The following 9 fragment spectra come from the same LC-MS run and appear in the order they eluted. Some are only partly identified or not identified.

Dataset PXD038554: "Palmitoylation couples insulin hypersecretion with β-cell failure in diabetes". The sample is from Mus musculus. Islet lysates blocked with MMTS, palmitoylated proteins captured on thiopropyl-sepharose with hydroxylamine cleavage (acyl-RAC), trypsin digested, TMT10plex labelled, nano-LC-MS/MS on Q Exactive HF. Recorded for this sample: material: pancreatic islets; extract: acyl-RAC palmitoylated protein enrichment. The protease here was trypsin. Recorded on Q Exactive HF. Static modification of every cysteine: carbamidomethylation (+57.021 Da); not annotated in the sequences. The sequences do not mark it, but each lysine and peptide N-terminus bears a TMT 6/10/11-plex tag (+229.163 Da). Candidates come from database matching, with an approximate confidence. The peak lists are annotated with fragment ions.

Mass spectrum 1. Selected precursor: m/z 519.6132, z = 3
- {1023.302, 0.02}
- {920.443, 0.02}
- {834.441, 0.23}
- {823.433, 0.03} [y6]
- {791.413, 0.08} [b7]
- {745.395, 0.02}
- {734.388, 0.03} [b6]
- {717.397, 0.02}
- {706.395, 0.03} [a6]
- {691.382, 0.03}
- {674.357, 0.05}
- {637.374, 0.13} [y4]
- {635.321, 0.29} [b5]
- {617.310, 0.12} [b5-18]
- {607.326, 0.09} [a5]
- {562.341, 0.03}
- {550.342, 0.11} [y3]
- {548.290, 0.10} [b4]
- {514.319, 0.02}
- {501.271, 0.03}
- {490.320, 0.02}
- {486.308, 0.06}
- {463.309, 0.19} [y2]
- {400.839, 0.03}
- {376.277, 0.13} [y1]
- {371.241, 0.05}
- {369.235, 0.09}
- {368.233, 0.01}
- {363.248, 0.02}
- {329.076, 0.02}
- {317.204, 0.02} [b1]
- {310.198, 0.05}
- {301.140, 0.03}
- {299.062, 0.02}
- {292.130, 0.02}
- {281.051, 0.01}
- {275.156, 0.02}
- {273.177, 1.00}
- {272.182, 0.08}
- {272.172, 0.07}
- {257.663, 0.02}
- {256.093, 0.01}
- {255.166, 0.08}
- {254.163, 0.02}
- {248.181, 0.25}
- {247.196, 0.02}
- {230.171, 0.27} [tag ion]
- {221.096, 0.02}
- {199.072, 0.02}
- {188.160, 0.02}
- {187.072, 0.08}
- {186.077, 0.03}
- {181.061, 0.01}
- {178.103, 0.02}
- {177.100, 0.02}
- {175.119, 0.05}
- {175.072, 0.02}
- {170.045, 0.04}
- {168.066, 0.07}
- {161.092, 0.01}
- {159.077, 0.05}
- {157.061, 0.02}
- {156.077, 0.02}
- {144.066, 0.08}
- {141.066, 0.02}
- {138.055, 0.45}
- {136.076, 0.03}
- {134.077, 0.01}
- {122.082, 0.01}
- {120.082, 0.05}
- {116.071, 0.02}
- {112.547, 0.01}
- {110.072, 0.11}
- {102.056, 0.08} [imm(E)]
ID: SSSGSVGESSSK
Estimated confidence: 99%
Lower-ranked matches: none in contention
Elemental formula: C57[13C]8H111N15[15N]2O26; Theoretical neutral mass: 1555.8095 Da; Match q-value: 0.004; From protein: Keratin, type I cytoskeletal 10 (KRT10, P13645); Termini: one end was not made by the enzyme

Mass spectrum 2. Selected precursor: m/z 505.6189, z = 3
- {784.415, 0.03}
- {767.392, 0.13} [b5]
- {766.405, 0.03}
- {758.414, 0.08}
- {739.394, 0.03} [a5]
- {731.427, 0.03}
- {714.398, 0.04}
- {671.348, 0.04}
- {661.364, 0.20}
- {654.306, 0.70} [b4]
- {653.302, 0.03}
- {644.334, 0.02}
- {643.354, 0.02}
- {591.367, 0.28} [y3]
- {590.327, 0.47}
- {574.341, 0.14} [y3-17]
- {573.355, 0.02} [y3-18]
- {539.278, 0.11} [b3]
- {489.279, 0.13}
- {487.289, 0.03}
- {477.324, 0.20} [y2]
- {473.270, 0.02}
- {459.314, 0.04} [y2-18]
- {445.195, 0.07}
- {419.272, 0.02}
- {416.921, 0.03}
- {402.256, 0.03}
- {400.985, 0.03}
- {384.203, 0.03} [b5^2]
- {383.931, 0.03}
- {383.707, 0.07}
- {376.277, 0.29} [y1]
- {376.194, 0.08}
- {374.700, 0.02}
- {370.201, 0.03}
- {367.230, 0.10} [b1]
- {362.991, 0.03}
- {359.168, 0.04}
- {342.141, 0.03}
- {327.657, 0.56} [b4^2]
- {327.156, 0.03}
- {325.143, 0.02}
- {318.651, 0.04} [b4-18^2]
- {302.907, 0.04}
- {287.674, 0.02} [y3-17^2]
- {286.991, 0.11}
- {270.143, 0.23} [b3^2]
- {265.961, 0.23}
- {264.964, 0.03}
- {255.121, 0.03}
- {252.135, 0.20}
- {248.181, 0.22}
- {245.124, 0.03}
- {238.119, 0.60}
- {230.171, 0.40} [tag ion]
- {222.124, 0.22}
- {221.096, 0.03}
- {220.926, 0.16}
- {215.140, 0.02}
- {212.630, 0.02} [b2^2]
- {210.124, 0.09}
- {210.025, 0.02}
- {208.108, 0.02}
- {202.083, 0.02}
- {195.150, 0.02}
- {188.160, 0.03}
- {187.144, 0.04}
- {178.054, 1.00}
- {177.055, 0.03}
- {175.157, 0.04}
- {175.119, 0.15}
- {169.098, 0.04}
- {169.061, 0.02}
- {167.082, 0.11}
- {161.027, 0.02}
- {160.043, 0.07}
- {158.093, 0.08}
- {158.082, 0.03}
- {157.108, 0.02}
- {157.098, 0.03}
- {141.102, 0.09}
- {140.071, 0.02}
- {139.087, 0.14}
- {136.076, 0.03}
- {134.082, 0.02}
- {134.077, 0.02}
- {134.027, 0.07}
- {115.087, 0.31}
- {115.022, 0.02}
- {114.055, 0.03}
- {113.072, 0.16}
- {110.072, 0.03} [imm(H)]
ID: HGDDLRNTK via the M+1 peak
Estimated confidence: 45%
Lower-ranked matches: HGDDLRN[Deamidated]TK, probability 45%
Deamidation and a 13C precursor both add about 1 Da.

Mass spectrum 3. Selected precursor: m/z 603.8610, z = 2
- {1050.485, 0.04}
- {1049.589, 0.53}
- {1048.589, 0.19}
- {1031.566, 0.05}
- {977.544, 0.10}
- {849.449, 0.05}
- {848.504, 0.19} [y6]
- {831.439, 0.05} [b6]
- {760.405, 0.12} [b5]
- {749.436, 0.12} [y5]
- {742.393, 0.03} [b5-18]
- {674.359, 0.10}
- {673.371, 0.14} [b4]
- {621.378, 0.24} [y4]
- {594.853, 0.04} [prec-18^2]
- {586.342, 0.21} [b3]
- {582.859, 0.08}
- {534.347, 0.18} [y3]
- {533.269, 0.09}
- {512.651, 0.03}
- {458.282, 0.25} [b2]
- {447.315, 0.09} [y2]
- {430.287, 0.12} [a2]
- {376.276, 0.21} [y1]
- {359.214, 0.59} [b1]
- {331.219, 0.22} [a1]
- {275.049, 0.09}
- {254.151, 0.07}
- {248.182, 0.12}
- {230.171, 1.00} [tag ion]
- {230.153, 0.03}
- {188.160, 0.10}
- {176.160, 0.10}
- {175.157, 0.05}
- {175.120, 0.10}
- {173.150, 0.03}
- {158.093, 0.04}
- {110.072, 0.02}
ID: EVQSSAK
Estimated confidence: 99%
Lower-ranked matches: none in contention
Elemental formula: C46[13C]8H93N11[15N]2O17; Theoretical neutral mass: 1205.7021 Da; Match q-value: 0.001; From protein: Keratin, type I cytoskeletal 9 (KRT9, P35527); Termini: one end was not made by the enzyme

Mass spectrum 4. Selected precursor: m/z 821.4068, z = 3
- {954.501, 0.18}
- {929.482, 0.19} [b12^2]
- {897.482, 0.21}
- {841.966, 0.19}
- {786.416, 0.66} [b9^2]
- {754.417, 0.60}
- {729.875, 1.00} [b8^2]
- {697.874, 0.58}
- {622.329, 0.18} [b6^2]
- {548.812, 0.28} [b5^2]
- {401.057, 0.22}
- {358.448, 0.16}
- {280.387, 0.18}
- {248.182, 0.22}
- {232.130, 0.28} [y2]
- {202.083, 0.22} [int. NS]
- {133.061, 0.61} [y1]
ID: NHKEEM[Oxidation]SQLTGQNSGDVN
Estimated confidence: 90%
Lower-ranked matches: none in contention
Elemental formula: C94[13C]8H166N28[15N]2O38S; Theoretical neutral mass: 2461.1909 Da; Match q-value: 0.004; From protein: Keratin, type I cytoskeletal 9 (KRT9, P35527); Termini: one end was not made by the enzyme

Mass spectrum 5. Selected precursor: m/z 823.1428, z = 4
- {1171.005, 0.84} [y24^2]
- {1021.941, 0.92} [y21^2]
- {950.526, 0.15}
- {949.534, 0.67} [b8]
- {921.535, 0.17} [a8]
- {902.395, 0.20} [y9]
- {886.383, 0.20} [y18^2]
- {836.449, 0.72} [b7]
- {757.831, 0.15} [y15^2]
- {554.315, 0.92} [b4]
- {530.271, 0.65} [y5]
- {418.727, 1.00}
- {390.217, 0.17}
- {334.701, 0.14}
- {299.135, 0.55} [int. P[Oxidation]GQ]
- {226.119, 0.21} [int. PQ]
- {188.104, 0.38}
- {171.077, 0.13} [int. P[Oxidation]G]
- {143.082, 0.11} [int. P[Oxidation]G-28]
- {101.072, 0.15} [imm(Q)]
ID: GPP[Oxidation]GPQGLP[Oxidation]GQP[Oxidation]GTAGEP[Oxidation]GRDGNP[Oxidation]GSDGQP[Oxidation]GR
Estimated confidence: 35%
Lower-ranked matches: none of these, probability 65%

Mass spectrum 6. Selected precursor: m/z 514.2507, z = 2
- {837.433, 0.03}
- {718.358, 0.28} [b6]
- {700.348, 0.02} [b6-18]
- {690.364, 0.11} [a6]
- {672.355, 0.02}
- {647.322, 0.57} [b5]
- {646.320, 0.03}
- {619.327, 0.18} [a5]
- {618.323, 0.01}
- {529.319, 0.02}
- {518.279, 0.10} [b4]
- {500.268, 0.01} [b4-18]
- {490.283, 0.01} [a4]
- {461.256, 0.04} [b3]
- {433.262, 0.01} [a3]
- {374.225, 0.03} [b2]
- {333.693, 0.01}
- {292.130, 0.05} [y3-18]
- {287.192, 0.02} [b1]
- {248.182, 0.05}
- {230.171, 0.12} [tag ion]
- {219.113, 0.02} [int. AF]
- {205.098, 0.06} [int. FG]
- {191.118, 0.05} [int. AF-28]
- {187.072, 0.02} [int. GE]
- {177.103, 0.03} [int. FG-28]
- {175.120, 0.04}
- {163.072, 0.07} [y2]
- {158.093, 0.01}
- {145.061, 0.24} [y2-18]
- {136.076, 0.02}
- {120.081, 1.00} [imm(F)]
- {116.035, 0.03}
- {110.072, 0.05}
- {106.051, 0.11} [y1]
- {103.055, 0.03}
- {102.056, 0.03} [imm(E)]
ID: GSSGEAFGS
Estimated confidence: 99%
Lower-ranked matches: none in contention
Elemental formula: C40[13C]4H67N10[15N]O17; Theoretical neutral mass: 1026.4821 Da; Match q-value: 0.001; From protein: Keratin, type II cytoskeletal 2 epidermal (KRT2, P35908); Termini: one end was not made by the enzyme

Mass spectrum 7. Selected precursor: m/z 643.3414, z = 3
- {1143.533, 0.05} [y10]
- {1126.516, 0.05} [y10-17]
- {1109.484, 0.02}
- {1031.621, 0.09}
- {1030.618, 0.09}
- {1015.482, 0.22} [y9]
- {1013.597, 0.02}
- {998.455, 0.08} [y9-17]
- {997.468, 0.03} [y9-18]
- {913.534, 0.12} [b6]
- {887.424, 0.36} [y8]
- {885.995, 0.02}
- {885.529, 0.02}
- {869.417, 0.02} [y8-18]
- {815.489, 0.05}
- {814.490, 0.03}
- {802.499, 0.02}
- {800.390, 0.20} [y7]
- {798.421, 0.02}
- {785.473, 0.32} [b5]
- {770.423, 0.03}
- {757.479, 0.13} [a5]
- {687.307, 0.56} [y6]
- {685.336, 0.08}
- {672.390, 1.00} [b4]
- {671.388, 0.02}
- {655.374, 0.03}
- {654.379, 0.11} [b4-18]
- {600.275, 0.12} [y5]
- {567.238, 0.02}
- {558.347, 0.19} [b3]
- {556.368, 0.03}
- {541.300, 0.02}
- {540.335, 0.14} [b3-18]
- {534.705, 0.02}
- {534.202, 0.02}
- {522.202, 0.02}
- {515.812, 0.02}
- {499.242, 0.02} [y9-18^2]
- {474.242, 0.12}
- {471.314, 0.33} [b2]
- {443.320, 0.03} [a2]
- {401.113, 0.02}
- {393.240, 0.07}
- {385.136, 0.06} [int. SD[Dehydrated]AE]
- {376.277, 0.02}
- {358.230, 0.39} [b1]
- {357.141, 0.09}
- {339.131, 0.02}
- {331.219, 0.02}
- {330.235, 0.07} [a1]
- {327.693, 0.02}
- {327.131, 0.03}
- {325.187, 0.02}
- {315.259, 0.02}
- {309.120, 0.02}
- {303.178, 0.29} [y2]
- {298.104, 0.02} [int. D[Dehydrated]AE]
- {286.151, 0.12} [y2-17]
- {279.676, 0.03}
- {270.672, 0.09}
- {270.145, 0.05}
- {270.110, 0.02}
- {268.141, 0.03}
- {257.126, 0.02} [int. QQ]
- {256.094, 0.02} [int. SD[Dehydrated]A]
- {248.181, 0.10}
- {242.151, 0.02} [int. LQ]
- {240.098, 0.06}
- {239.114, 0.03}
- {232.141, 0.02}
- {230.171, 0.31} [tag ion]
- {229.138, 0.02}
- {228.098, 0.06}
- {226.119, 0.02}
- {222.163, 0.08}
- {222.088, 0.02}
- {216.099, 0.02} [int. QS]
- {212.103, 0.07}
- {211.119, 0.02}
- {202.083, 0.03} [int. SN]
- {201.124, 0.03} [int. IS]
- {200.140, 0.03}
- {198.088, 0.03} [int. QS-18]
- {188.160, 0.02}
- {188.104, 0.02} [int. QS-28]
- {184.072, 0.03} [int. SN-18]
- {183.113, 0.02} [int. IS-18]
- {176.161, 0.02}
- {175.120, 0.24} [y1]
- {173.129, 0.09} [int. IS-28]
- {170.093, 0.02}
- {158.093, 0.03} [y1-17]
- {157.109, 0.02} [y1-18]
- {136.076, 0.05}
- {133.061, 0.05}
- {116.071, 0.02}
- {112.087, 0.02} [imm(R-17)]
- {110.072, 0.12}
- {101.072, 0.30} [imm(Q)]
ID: QISNLQQSISD[Dehydrated]AEQR
Estimated confidence: 60%
Lower-ranked matches: QISNLQQSISDAE[Dehydrated]QR, probability 25%; none of these, probability 15%
The fragments leave the site open.
From protein: Keratin, type II cytoskeletal 1 (KRT1, P04264)

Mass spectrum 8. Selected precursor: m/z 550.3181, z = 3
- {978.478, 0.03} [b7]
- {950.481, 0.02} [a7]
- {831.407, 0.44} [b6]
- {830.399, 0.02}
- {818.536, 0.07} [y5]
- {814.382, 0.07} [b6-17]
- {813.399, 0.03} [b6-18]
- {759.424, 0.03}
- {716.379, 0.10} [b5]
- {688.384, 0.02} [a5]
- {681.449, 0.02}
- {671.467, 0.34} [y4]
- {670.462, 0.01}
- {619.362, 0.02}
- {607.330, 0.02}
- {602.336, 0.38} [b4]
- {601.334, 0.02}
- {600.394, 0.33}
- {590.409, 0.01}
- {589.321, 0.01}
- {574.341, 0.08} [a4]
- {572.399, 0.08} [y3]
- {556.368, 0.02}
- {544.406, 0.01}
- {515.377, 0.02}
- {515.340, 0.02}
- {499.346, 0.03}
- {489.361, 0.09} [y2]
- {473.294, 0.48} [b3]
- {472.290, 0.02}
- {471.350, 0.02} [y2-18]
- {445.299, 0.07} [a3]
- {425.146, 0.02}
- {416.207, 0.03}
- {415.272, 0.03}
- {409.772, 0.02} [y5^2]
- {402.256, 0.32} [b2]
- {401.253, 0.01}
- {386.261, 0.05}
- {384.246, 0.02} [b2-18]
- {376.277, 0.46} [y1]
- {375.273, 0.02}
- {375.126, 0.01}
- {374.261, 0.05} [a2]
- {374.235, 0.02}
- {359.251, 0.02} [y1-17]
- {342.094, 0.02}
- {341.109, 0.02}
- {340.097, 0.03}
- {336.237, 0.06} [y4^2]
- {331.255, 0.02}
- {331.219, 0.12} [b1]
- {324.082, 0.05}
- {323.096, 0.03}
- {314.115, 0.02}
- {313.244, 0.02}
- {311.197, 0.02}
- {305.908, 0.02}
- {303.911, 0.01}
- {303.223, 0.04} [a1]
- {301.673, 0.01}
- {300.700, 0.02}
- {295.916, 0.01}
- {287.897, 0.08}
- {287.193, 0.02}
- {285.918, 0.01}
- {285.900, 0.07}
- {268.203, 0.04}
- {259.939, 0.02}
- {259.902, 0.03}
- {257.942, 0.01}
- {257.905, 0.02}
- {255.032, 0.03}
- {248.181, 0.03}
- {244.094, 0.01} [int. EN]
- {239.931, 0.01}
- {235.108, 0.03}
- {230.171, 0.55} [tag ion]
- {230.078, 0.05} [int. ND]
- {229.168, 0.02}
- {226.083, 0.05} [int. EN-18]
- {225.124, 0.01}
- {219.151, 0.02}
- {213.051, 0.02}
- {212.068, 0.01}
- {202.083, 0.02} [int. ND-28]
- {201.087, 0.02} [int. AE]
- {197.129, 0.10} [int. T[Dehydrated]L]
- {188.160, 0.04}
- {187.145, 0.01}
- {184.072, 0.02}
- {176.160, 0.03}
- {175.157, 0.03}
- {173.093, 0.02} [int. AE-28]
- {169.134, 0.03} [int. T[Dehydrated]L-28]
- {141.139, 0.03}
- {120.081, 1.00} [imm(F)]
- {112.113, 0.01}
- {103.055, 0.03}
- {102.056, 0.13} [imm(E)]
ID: TAAENDFVT[Dehydrated]LK
Estimated confidence: 85%
Lower-ranked matches: none of these, probability 15%
Elemental formula: C69[13C]8H123N15[15N]2O22; Theoretical neutral mass: 1647.9238 Da; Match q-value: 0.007; From protein: Keratin, type II cytoskeletal 2 epidermal (KRT2, P35908)

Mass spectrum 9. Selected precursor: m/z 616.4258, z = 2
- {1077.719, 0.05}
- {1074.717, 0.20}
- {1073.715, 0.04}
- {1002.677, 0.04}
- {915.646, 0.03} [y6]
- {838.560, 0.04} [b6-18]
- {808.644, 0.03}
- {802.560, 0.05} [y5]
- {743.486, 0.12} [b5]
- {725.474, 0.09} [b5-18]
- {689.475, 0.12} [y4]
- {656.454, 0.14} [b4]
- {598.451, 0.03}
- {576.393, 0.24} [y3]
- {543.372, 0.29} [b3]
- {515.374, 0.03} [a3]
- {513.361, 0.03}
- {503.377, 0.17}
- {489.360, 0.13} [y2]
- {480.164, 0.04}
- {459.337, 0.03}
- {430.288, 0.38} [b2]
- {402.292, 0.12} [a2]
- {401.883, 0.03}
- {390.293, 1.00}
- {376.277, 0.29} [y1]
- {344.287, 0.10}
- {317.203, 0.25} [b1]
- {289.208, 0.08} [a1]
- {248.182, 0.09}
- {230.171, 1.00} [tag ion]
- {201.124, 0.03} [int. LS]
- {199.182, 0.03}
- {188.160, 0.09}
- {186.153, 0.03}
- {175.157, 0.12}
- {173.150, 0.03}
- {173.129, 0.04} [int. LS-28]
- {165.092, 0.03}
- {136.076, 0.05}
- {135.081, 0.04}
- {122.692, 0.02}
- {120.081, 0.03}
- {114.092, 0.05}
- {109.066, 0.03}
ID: SLLLSIK
Estimated confidence: 95%
Lower-ranked matches: none in contention
Elemental formula: C52[13C]8H108N10[15N]2O14; Theoretical neutral mass: 1230.8317 Da; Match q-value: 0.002; Termini: one end was not made by the enzyme